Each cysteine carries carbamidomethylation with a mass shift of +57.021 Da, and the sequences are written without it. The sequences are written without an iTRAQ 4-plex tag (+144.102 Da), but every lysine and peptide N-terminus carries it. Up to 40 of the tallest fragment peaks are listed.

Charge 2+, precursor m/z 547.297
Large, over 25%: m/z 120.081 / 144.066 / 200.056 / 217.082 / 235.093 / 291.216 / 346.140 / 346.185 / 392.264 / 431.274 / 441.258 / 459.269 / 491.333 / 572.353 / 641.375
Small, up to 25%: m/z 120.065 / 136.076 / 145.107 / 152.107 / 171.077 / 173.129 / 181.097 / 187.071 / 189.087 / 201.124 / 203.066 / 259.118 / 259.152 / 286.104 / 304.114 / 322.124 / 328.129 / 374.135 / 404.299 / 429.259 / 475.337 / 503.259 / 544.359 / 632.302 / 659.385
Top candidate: NSLLSLSDT
Match probability: 0.99
Modifications: only the fixed ones | Elemental formula: C43[13C]3H80N11[15N]O18 | Theoretical neutral mass: 1092.5785 Da | Bonds covered: 8 of 8 | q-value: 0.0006 | From protein: Eukaryotic translation initiation factor 3 subunit M (EIF3M, Q7L2H7) | Protein positions: 366-374 | Taxon: Homo sapiens | Measured neutral mass: 1092.579 Da | Order not shown by the fragments: none
Annotation: 120.065 [y1], 235.093 [y2], 322.124 [y3], 259.152 [b1], 346.185 [b2], 459.269 [b3], 572.353 [b4], 659.385 [b5], 217.082 [y2-H2O], 304.114 [y3-H2O], 441.258 [b3-H2O], 641.375 [b5-H2O], 431.274 [a3], 544.359 [a4], 173.129 [int SL-CO], 201.124 [int SL], 203.066 [int SD]

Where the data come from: The sample material stems from Homo sapiens. The sample: strain: HCT116; material: cells; health: colorectal cancer; itraq mix: metastatic clone (116, 117) vs non-metastatic parent clone (114, 115). The peptides come from proteins digested with trypsin. Acquired on LTQ Orbitrap Velos.